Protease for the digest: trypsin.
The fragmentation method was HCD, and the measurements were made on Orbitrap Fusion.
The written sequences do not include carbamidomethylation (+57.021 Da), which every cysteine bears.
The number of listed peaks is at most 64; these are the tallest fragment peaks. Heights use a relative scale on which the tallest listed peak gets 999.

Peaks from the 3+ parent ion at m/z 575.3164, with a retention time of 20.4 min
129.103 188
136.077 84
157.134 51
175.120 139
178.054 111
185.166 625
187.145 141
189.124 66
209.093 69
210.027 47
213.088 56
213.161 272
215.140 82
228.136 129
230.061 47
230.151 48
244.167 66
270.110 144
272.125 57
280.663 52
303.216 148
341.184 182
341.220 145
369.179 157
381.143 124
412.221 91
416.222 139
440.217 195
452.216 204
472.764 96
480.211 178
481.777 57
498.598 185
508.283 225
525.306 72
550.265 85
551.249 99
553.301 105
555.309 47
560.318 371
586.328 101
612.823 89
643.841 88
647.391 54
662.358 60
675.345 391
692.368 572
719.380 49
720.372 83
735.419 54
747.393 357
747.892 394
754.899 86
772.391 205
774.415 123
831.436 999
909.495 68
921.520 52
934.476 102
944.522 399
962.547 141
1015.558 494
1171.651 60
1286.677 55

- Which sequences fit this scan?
  LVQPDGVAIGVDGAEKR
Confidence: confident
Competing matches: none close

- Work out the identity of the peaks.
  y(8): 831.436
a(2): 185.166
y(14)²⁺: 692.368
y(10): 1015.558
y(9): 944.522
y(15)-NH3²⁺: 747.892
y(6): 675.345
y(5): 560.318
y(15)-H2O²⁺: 747.393
b(2): 213.161
y(10)²⁺: 508.283
internal VQPD: 440.217
internal PDGV: 369.179
y(2): 303.216
b(3): 341.220
internal PDG: 270.110
y(8)²⁺: 416.222
y(1): 175.120
internal VQ: 228.136
y(7): 774.415
b(5): 553.301
y(12)²⁺: 586.328
y(9)²⁺: 472.764
y(13)²⁺: 643.841
a(5): 525.306
y(12): 1171.651
internal DGV: 272.125
internal PD: 213.088
y(13): 1286.677
y(5)²⁺: 280.663

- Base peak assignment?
  At m/z 831.436 the ion is y(8), which denotes the last 8 residues (GVDGAEKR), charge 1+.

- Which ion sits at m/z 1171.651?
  The ion at m/z 1171.651 is y(12), corresponding to the last 12 residues (GVAIGVDGAEKR), charge 1+.

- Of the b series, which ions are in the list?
  b2, b3 and b5.